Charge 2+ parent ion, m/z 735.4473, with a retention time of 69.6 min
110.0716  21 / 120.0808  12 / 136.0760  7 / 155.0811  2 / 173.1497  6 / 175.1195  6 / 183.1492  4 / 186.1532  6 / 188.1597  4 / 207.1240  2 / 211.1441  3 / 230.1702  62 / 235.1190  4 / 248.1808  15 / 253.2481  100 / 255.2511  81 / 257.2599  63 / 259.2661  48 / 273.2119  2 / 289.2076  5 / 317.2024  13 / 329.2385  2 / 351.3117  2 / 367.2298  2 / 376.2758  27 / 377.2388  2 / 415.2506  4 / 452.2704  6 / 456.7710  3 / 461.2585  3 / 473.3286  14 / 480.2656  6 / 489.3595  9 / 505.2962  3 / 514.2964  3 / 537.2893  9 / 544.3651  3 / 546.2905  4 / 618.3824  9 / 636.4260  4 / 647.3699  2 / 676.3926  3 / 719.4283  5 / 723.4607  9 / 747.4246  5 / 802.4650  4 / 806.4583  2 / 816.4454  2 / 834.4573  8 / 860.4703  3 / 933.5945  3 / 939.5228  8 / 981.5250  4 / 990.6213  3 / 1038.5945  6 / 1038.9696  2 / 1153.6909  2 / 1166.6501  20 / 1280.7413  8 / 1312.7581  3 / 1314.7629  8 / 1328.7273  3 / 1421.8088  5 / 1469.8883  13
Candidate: [+229.1629]-SYGPLSFLK[+229.1629] (confidence 99%)
Theoretical neutral mass: 1468.8695 Da
Explained intensity: 28%
Bonds covered: 7 of 8
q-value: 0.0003
Order not shown by the fragments: P4-L5
Peak annotations:
* 230.1702 = intact tag
* 376.2758 = y1
* 317.2024 = b1
* 120.0808 = immonium F
* 723.4607 = y4
* 537.2893 = b3
* 489.3595 = y2
* 834.4573 = b6
* 136.0760 = immonium Y
* 480.2656 = b2
* 452.2704 = a2
* 719.4283 = a5
* 747.4246 = b5
* 289.2076 = a1
* 636.4260 = y3
* 981.5250 = b7
* 990.6213 = y7
* 933.5945 = y6
* 806.4583 = a6
* 1153.6909 = y8
* 816.4454 = b6-H2O

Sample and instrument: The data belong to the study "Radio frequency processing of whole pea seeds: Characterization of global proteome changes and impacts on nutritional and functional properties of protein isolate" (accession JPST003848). The origin of the sample is Lathyrus oleraceus subsp. oleraceus. Sample details: material: seed protein isolate. Proteolysis: trypsin. Analysis was carried out on Q Exactive.